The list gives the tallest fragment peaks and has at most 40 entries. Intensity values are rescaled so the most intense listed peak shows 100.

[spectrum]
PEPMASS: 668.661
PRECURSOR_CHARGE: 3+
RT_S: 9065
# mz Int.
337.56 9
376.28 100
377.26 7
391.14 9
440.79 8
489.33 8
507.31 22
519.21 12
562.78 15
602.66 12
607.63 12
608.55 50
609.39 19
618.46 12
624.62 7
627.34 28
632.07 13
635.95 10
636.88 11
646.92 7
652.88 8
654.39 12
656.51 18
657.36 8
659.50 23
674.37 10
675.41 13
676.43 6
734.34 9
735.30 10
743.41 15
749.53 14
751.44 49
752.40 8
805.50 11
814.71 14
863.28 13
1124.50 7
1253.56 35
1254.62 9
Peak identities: y1 +K(tmt) at 376.28, y2 +M at 507.31, y3 +F at 654.39, y4 +P at 751.44, y5++ +E at 440.79, y8++ +ENF at 635.95, y10++ +SQ at 743.41, b3 +YQV at 391.14, b4 +Q at 519.21, b6 +SQ at 734.34, b7 +E at 863.28, b9 +NF at 1124.50, b10 +E at 1253.56, b12++ +PF at 749.53, b13++ +M at 814.71, b10-H2O++ at 618.46, y1 isotope at 377.26, y4 isotope at 752.40, b10 isotope at 1254.62
Plausible peptides: {"YQVQSQENFEPFMK(tmt)": "secure, 99%"}
Modified residues: a TMT 6/10/11-plex tag on K14; Calculated mass: 2002.9662 Da; Source protein: Fatty acid-binding protein, liver (Fabp1, P02692); Residues: 7-20

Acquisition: Biological source: Rattus norvegicus. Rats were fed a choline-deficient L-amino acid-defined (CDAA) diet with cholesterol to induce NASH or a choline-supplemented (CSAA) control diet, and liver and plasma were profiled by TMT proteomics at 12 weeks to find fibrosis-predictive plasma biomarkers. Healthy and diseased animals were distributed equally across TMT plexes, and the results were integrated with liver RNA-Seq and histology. Conditions of this sample: strain: Han Wistar (RjHan:WI); time: 12 weeks on diet; diet: CDAA and CSAA animals mixed in one TMT plex. Protease used: trypsin. The instrument was Orbitrap Fusion Lumos, and the fragmentation method was CID. The fragment scans are low resolution (about ±0.5 m/z).